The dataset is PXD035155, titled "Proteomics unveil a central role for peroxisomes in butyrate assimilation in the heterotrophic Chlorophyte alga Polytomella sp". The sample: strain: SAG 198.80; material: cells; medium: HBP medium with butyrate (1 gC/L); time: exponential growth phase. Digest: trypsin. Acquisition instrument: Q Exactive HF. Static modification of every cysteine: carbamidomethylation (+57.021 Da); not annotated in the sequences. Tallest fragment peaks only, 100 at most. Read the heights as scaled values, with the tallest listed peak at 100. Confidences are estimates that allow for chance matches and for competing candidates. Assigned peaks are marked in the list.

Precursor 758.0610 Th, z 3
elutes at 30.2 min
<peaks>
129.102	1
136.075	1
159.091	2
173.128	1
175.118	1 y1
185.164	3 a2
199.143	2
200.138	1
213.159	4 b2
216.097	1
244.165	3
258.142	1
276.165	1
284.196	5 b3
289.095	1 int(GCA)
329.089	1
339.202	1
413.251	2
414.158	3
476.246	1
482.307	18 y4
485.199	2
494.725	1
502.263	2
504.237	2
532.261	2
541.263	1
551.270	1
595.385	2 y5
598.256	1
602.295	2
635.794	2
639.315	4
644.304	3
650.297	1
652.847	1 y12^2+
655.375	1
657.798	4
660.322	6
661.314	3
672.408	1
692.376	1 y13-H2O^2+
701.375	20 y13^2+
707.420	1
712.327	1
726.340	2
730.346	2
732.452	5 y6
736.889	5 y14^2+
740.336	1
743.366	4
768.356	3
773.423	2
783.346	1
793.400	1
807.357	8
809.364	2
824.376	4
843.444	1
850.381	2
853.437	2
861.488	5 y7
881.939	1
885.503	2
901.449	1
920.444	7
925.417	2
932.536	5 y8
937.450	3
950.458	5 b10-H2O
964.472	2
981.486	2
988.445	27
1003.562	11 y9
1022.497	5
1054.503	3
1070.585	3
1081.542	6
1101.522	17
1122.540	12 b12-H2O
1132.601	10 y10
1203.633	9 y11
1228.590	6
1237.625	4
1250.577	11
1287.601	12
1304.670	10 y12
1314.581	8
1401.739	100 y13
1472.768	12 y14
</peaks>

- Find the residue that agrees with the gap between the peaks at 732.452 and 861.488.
  The separation is 129.036, consistent with glutamate (E) at residue mass 129.043.

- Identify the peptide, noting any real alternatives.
  1) IVAVEGCAAPTAEAAEHLPPIR: 0.99

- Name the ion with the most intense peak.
  The m/z 1401.739 peak is y13, meaning the last 13 residues (PTAEAAEHLPPIR), charge 1+.

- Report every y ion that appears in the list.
  y1, y4, y5, y6, y7, y8, y9, y10, y11, y12, y13 and y14.

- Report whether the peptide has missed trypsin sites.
  None were missed.

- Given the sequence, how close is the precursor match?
  Calculated m/z 758.0633 implies an error of -3.1 ppm.